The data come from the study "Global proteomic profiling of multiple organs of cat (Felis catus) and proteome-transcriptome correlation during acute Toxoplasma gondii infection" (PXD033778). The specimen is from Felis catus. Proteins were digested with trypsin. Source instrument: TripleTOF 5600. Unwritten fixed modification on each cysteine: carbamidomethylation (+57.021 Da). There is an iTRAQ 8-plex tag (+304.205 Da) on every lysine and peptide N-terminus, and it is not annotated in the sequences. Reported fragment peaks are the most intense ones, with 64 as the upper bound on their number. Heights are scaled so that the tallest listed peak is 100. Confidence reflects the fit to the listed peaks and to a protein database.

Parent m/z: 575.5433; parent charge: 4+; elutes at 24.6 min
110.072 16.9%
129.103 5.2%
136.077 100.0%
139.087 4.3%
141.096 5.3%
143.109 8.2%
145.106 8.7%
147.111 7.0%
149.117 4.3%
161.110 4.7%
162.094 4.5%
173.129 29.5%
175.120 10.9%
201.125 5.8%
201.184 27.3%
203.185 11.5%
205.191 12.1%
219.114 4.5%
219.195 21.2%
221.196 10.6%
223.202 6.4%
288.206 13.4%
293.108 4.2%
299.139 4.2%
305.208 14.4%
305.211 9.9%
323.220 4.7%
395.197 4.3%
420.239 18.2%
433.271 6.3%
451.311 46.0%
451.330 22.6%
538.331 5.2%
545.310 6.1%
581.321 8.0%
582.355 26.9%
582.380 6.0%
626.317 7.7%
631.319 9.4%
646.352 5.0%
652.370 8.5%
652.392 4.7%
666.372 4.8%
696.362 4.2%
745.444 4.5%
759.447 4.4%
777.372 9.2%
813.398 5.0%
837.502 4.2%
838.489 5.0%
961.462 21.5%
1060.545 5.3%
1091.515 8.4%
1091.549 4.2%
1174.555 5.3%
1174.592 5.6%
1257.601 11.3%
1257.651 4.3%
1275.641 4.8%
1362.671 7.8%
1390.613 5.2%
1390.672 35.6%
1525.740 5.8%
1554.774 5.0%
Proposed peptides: {"DQREEELGEYYMK at M+1": "85%", "FEAHGDVNTIVCNSK": "10%"}
Another sequence also explains some of the peaks.
PTMs: only the fixed ones | Elemental formula: C86[13C]14H156N24[15N]2O33S | Calculated monoisotopic mass: 2297.1459 Da | Share of listed intensity explained: 38% | Bonds covered: 7 of 12 | Order not fixed by the main ion series: Q2-E6, L7-G8
Ions assigned (best match): 136.077 Y immonium, 305.211 intact tag, 420.239 b1, 451.311 y1, 582.355 y2, 631.319 b8^2, 777.372 b10^2, 1091.515 b6, 1362.671 a9, 1390.672 b9